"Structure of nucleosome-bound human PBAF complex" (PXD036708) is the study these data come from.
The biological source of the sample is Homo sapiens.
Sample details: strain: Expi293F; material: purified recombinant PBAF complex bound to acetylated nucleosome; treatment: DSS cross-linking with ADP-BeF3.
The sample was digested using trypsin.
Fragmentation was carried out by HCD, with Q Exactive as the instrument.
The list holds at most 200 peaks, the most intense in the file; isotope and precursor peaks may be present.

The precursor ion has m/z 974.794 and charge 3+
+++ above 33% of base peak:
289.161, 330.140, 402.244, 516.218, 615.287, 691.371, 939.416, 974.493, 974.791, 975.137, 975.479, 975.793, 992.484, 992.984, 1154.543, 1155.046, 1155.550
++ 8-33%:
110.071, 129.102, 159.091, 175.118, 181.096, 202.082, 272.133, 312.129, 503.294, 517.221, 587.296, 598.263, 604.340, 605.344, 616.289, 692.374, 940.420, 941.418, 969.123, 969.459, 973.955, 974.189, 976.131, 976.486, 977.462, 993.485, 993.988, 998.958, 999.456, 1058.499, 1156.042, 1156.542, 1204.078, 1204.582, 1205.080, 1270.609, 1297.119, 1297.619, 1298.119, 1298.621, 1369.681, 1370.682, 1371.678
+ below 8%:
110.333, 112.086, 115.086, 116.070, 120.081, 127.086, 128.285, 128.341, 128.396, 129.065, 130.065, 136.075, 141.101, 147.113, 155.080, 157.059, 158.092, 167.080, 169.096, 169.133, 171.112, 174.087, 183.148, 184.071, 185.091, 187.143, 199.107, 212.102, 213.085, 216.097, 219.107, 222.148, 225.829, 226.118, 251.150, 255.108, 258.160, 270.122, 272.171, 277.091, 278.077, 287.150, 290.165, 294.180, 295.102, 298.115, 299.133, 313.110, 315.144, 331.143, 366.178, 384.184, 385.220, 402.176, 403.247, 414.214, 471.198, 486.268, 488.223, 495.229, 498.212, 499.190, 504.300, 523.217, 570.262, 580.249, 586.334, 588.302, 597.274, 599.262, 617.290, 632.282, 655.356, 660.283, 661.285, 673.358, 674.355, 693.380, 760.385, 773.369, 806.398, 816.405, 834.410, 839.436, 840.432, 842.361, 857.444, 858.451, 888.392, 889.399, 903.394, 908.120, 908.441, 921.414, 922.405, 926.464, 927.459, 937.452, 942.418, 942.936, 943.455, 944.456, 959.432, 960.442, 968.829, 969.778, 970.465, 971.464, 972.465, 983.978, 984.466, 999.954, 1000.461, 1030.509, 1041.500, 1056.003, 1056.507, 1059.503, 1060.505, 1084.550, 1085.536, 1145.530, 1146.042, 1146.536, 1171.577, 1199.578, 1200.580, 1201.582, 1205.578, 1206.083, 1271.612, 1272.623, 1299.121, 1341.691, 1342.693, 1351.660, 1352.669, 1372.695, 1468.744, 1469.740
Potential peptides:
- NSQWVPTLPNSSHHLDAVPC[+47.9847]STTINR: 0.90
Formula: C123H192N38O43S
Monoisotopic mass: 2921.3726 Da
Bond coverage: 13 of 25
From protein: SWI/SNF-related matrix-associated actin-dependent regulator of chromatin subfamily B member 1 (SMARCB1, Q12824)
Residues: 128-153
Taxon: Homo sapiens
Observed mass: 2921.360 Da
Matched peaks:
  110.07 imm. H
  112.09 imm. R-NH3
  158.09 y1-NH3+
  159.09 imm. W
  171.11 internal AV
  174.09 a2+
  175.12 y1+
  181.10 internal PT-H2O
  184.07 b2-H2O+
  199.11 internal PT
  202.08 b2+
  212.10 internal PN
  216.10 internal SQ
  251.15 internal HL
  272.13 y2-NH3+
  287.15 internal QW-CO
  289.16 y2+
  290.17 y2+ M+1
  299.13 internal PNS
  312.13 b3-H2O+
  313.11 b3-NH3+
  315.14 internal QW
  330.14 b3+
  331.14 b3+ M+1
  366.18 internal HLD
  385.22 y3-NH3+
  402.18 internal SQW
  402.24 y3+
  403.25 y3+ M+1
  414.21 internal QWV
  486.27 y4-NH3+
  488.22 a4+
  498.21 b4-H2O+
  499.19 b4-NH3+
  503.29 y4+
  504.30 y4+ M+1
  516.22 b4+
  517.22 b4+ M+1
  586.33 y5-H2O+
  587.30 a5+
  588.30 a5+ M+1
  597.27 b5-H2O+
  598.26 b5-NH3+
  599.26 b5-NH3+ M+1
  604.34 y5+
  605.34 y5+ M+1
  615.29 b5+
  616.29 b5+ M+1
  617.29 b5+ M+2
  660.28 internal PNSSHH
  661.29 internal PNSSHH M+1
  673.36 y6-H2O+
  691.37 y6+
  692.37 y6+ M+1
  693.38 y6+ M+2
  842.36 y7+
  921.41 y8-H2O+
  926.46 b8+
  939.42 y8+
  940.42 y8+ M+1
  941.42 y8+ M+2
  942.42 y8+ M+3
  969.12 precursor-NH3+++
  969.46 precursor-NH3+++ M+1
  974.79 precursor+++
  983.98 b18-NH3++
  992.48 b18++
  992.98 b18++ M+1
  993.49 b18++ M+2
  993.99 b18++ M+3
  998.96 y18++
  999.46 y18++ M+1
  999.95 y18++ M+2
  1000.46 y18++ M+3
  1154.54 y21++
  1155.05 y21++ M+1
  1155.55 y21++ M+2
  1156.04 y21++ M+3
  1204.08 y22++
  1204.58 y22++ M+1
  1205.08 y22++ M+2
  1205.58 y22++ M+3
  1297.12 y23++
  1297.62 y23++ M+1
  1298.12 y23++ M+2
  1298.62 y23++ M+3